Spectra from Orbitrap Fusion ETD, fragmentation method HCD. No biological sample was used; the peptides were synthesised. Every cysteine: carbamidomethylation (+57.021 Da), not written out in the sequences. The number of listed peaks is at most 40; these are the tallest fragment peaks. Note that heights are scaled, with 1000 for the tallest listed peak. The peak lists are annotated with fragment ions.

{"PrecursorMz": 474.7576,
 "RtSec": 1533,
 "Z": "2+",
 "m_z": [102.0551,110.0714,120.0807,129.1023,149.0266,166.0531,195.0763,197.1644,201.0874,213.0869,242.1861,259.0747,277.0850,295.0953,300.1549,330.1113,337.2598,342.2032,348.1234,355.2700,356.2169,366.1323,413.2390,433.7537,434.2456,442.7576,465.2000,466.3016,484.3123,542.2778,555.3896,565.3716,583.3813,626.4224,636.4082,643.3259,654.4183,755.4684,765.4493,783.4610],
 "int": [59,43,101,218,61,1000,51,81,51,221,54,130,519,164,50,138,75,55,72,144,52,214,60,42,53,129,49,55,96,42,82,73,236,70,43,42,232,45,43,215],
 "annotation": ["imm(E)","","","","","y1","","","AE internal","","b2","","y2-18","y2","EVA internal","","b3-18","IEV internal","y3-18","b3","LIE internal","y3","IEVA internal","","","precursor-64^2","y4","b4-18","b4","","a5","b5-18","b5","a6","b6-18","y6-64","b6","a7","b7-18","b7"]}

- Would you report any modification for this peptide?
  Yes. Reportable: oxidation on M8.

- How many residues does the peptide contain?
  It contains 8 residues.

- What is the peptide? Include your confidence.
  KLIEVAEM[+15.9949]
ID confidence: near certain

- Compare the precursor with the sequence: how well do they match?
  A theoretical m/z of 474.7572 puts the error at +0.9 ppm.

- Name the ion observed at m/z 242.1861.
  The peak at m/z 242.1861 comes from b2, that is, the first 2 residues (KL), charge 1+.

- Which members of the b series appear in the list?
  b2, b3, b4, b5, b6 and b7.